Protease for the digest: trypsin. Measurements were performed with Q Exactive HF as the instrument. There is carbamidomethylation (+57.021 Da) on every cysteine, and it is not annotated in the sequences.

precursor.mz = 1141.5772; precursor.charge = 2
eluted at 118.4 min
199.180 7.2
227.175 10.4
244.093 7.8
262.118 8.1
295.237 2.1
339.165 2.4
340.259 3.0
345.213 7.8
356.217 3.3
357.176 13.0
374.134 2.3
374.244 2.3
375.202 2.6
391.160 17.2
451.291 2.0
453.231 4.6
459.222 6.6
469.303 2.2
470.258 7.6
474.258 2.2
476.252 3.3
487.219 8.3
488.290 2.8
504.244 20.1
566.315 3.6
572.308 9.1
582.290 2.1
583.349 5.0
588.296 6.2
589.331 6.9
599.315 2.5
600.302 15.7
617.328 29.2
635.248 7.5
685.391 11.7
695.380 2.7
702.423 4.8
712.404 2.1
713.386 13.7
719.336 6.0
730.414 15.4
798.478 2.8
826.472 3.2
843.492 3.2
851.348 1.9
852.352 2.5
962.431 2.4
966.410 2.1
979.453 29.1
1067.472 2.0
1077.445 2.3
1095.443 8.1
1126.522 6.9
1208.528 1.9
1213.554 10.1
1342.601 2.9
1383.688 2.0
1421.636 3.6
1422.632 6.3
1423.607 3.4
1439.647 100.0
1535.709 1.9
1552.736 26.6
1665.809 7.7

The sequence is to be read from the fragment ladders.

Given a precursor m/z of 1141.5772 and a charge of 2+, the neutral mass equals 2281.140 Da.

y ladder (C-terminus first), start = water + proton (19.018):
y(n) 345.213: +326.195 = a gap of unknown composition
y(n) 474.258: +129.045 = E
y(n) 588.296: +114.038 = N
y(n) 719.336: +131.040 = M
y(n) 979.453: +260.117 = maybe L/I + M(+15.99), or P + Y; order not shown
y(n) 1126.522: +147.069 = F
y(n) 1213.554: +87.032 = S
y(n) 1342.601: +129.047 = E
y(n) 1439.647: +97.046 = P
y(n) 1552.736: +113.089 = L/I
y(n) 1665.809: +113.073 = L/I
From the final y ion to the whole peptide (MH+): 616.34 = a gap of unknown composition

Starting from a proton (1.007), the b series reads from the N-terminus:
b2 227.175: +226.168 = tentatively L/I + L/I
b3 374.244: +147.069 = F
b4 488.290: +114.046 = N
b5 617.328: +129.038 = E
b6 730.414: +113.086 = L/I
b7 843.492: +113.078 = L/I

Putting the steps together: [226.168]FNELLPESF[260.117]MNE[326.195]. This is not a full sequence. Read L as L or I.

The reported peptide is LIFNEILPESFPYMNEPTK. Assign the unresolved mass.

LI weighs 226.168, for the gap of 226.168.
PY weighs 260.116, for the gap of 260.117.
PTK weighs 326.195, for the gap of 326.195.
Whole peptide: calculated 2281.134 Da, measured 2281.140.

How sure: very high, 99%
Peak annotations: 1439.647 y(12) | 617.328 b(5) | 979.453 y(8) | 1552.736 y(13) | 504.244 internal-IFNE | 391.160 internal-FNE | 600.302 b(5)-NH3 | 730.414 b(6) | 713.386 b(6)-NH3 | 357.176 internal-NEI | 227.175 b(2) | 1213.554 y(10) | 262.118 internal-FN | 244.093 internal-NE | 345.213 y(3) | 1665.809 y(14) | 470.258 internal-NEIL | 635.248 internal-PYMNE | 199.180 a(2) | 589.331 a(5) | 1126.522 y(9) | 1422.632 y(12)-NH3 | 588.296 y(5) | 719.336 y(6) | 1421.636 y(12)-H2O | 356.217 internal-EIL | 826.472 b(7)-NH3 | 843.492 b(7) | 1342.601 y(11) | 488.290 b(4) | 375.202 internal-IFN | 599.315 b(5)-H2O | 962.431 y(8)-NH3 | 339.165 internal-NEI-H2O | 374.244 b(3) | 474.258 y(4) | 712.404 b(6)-H2O | 1535.709 y(13)-NH3